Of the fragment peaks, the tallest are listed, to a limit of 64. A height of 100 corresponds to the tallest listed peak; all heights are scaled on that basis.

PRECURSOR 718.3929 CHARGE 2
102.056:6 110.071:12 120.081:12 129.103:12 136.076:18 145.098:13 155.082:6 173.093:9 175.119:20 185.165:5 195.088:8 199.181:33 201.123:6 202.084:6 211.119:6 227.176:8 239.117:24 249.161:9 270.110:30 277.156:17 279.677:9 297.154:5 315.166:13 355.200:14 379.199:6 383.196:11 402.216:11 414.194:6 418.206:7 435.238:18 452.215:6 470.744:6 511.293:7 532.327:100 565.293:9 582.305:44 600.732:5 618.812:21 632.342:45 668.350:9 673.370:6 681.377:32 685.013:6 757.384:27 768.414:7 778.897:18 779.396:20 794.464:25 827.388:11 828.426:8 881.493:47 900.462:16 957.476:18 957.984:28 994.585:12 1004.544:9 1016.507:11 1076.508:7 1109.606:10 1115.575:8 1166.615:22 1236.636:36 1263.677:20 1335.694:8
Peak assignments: y1 175.119, y3 435.238, y4 582.305, y5 681.377, y6 794.464, y7 881.493, y8 994.585, y9 1109.606, y10 1166.615, y11 1263.677, y11++ 632.342, b2 173.093, y3-NH3 418.206, b2-H2O 155.082, a2 145.098, int(PGD) 270.110, int(PGDL) 383.196, immonium F 120.081, immonium Y 136.076
Call: ATPGDLSLVFPYR
Certainty: probable, 90%
Runners-up: n/a
Calculated monoisotopic mass: 1434.7507 Da; Order not fixed by the main ion series: A1-T2, P11-Y12

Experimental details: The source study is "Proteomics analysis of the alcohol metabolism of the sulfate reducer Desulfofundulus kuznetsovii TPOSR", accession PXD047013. Origin (species): Desulfofundulus sp. TPOSR. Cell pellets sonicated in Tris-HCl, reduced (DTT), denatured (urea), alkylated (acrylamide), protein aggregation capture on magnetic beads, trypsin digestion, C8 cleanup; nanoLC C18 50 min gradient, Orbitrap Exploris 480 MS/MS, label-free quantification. Recorded for this sample: strain: TPOSR (DSM 110707); genome: GCF_011393055.1; material: cells; treatment: lactate (20 mM) as electron donor; time: mid-exponential phase. Proteins were digested with trypsin. The fragmentation method was HCD, and the measurements were made on Orbitrap Exploris 480.